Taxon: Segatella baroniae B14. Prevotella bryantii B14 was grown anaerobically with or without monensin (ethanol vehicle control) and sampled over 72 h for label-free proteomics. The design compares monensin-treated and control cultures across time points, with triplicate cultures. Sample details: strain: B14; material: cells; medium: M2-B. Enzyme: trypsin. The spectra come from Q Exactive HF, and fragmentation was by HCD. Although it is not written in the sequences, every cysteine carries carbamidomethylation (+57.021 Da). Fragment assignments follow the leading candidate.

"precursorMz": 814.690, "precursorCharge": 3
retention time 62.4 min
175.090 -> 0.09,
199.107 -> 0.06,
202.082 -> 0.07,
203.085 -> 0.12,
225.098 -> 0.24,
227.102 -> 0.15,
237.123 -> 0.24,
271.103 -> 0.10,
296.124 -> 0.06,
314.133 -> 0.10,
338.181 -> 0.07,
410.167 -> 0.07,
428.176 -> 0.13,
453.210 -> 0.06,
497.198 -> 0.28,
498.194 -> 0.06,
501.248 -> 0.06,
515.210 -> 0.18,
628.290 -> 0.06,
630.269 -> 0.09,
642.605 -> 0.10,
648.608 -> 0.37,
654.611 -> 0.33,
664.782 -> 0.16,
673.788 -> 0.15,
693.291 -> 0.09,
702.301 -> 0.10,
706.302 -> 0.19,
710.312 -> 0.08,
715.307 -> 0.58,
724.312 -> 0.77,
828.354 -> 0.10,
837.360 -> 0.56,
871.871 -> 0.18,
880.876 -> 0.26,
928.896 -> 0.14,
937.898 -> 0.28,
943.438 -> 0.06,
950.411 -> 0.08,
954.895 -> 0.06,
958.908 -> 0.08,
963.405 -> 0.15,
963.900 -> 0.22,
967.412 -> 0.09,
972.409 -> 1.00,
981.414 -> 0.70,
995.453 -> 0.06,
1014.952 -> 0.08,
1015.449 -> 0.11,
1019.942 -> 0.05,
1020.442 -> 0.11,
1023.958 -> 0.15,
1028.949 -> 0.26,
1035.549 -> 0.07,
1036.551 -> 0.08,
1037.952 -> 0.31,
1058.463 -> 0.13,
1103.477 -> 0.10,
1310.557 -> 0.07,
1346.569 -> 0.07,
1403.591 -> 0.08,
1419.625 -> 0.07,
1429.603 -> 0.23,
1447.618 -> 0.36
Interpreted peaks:
* 175.090 = int MA-CO
* 199.107 = int TP
* 202.082 = int NS
* 203.085 = int MA
* 225.098 = b(2)
* 227.102 = int PE
* 237.123 = y(2)
* 296.124 = int PES-H2O
* 314.133 = int PES
* 338.181 = b(3)
* 428.176 = int PESN
* 501.248 = b(4)
* 515.210 = int PESNS
* 628.290 = int PESNSL
* 630.269 = b(11)²⁺
* 664.782 = b(12)-H2O²⁺
* 673.788 = b(12)²⁺
* 702.301 = y(19)³⁺
* 715.307 = b(13)-H2O²⁺
* 724.312 = b(13)²⁺
* 828.354 = b(15)-H2O²⁺
* 837.360 = b(15)²⁺
* 871.871 = b(16)-H2O²⁺
* 880.876 = b(16)²⁺
* 928.896 = b(17)-H2O²⁺
* 937.898 = b(17)²⁺
* 943.438 = b(8)
* 972.409 = b(18)-H2O²⁺
* 981.414 = b(18)²⁺
* 995.453 = y(9)
* 1028.949 = b(19)-H2O²⁺
* 1037.952 = b(19)²⁺
* 1058.463 = b(9)
* 1103.477 = b(20)²⁺
* 1346.569 = b(12)
* 1419.625 = a(13)
* 1429.603 = b(13)-H2O
* 1447.618 = b(13)
Possible peptides:
1. HSLYGNRDDNSSTPESNSLMAF (secure, 99%)
Elemental formula: C101H152N30O39S; Intensity explained: 72%; Backbone bonds with an ion: 14 of 21; Protein match: Putative lipoprotein (PBR_0668, D8DZR1); Protein positions: 344-365; Species: Segatella baroniae; Order not fixed by the main ion series: H1-S2, G5-D8, N10-S11, P14-E15, A21-F22